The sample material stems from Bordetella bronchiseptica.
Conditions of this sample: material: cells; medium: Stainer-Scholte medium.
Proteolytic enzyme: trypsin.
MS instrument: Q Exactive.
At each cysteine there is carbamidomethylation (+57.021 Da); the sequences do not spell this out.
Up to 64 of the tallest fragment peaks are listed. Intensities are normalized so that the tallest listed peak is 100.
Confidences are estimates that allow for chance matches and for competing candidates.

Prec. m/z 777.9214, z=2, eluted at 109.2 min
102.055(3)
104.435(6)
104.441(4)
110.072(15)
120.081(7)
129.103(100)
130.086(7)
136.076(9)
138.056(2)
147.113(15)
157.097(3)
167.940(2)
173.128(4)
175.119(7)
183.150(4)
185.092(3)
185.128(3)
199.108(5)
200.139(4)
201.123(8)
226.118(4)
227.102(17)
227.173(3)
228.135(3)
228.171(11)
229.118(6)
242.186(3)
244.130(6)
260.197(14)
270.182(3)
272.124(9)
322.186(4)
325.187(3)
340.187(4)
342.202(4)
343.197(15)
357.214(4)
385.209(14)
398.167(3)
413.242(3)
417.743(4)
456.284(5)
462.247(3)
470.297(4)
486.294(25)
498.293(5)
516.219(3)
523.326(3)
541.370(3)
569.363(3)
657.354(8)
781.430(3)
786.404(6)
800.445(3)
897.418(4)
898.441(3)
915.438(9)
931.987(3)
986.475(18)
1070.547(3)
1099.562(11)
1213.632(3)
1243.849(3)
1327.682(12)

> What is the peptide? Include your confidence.
1. VKDLLAEEGNPELK | 99%

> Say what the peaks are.
102.055 (immonium E); 129.103 (y1-H2O); 130.086 (y1-NH3); 147.113 (y1); 228.171 (b2); 242.186 (y2-H2O); 260.197 (y2); 325.187 (b3-H2O); 340.187 (int(PEL)); 342.202 (int(DLL)); 343.197 (b3); 357.214 (int(KDL)); 398.167 (int(EGNP)); 413.242 (int(DLLA)); 456.284 (b4); 470.297 (int(KDLL)); 486.294 (y4); 541.370 (a5); 569.363 (b5); 657.354 (y6); 786.404 (y7); 897.418 (y8-H2O); 915.438 (y8); 986.475 (y9); 1099.562 (y10); 1327.682 (y12)

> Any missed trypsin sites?
The enzyme failed to cut after K2, giving a count of 1.

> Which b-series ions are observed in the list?
b2, b3, b4 and b5.

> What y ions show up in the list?
y1, y2, y4, y6, y7, y8, y9, y10 and y12.